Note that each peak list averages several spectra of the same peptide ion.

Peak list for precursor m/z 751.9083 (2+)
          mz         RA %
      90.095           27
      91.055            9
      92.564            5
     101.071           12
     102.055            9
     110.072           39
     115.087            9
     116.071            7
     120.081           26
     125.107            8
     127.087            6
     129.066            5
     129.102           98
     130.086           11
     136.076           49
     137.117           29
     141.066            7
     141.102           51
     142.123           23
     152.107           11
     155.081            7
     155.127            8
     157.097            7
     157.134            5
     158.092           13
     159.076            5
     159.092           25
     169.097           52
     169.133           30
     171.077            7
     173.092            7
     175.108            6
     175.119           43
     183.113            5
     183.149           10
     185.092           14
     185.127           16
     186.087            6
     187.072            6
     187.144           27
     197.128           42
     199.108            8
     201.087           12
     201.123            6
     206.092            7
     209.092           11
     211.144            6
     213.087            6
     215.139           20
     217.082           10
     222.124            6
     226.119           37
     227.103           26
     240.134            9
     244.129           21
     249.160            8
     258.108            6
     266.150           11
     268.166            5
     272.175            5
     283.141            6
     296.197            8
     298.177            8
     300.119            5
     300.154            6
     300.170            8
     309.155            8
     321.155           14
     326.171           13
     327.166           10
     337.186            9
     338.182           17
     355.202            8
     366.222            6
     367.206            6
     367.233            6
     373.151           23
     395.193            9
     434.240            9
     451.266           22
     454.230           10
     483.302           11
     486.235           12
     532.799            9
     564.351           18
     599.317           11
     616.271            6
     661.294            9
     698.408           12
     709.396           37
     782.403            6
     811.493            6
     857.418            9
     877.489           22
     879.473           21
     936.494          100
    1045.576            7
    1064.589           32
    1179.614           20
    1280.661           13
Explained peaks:
175.12	y1 +R
338.18	y2 +Y
451.27	y3 +L
564.35	y4 +L
879.47	y6 +EW
936.49	y7 +G
215.14	b2 +LT
158.09	y1-NH3
321.16	y2-NH3
434.24	y3-NH3
197.13	b2-H2O
298.18	b3-H2O
187.14	a2
373.15	GEW internal
486.24	GEWL internal
102.06	E immonium
136.08	Y immonium
159.09	W immonium
Best hit: LTTDK(+8)GEWLLYR [confident]
Formula: C63[13C]6H107N15[15N]2O20
Theoretical neutral mass: 1501.8020 Da

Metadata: The sample originates from Escherichia coli. The spectra were recorded with HCD fragmentation.